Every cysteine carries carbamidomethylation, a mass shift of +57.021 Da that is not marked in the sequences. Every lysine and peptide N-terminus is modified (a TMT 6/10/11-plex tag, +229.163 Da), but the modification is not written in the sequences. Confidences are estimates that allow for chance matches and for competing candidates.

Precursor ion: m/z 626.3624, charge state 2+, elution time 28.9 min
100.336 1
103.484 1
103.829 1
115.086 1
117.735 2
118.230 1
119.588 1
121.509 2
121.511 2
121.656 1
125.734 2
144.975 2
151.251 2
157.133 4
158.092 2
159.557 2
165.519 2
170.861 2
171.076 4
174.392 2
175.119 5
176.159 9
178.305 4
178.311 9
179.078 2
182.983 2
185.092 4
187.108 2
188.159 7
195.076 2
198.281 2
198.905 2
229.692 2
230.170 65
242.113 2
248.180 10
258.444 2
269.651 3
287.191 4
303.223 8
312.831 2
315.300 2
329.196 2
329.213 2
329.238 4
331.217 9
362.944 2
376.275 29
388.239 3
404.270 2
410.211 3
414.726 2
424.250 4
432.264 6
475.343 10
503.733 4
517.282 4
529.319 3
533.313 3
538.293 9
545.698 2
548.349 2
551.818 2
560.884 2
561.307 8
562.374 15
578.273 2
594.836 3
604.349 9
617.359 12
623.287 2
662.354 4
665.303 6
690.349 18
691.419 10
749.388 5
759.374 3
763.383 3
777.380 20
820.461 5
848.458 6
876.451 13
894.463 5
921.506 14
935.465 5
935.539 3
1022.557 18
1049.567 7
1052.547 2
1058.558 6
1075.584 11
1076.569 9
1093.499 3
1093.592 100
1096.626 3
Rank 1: TTEESVK
Conf.: confident
Modifications: only the fixed ones
Molecular formula: C48[13C]8H96N10[15N]2O19
Theoretical neutral mass: 1250.7124 Da
Mass error: -1.7 ppm
Bond coverage: 6 of 6
Termini: one end was not made by the enzyme
Matched peaks: 230.170 [intact tag]; 376.275 [y1+]; 777.380 [b5+]; 690.349 [b4+]; 562.374 [y3+]; 921.506 [y6+]; 876.451 [b6+]; 617.359 [precursor-H2O++]; 475.343 [y2+]; 691.419 [y4+]; 331.217 [b1+]; 561.307 [b3+]; 303.223 [a1+]; 432.264 [b2+]; 848.458 [a6+]; 820.461 [y5+]; 749.388 [a5+]; 662.354 [a4+]; 759.374 [b5-H2O+]; 533.313 [a3+]; 404.270 [a2+]

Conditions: The sample was taken from Mus musculus. Conditions of this sample: material: jejunal tissue. The protease used was trypsin. Fragment spectra were generated by HCD and measured on Orbitrap Fusion Lumos.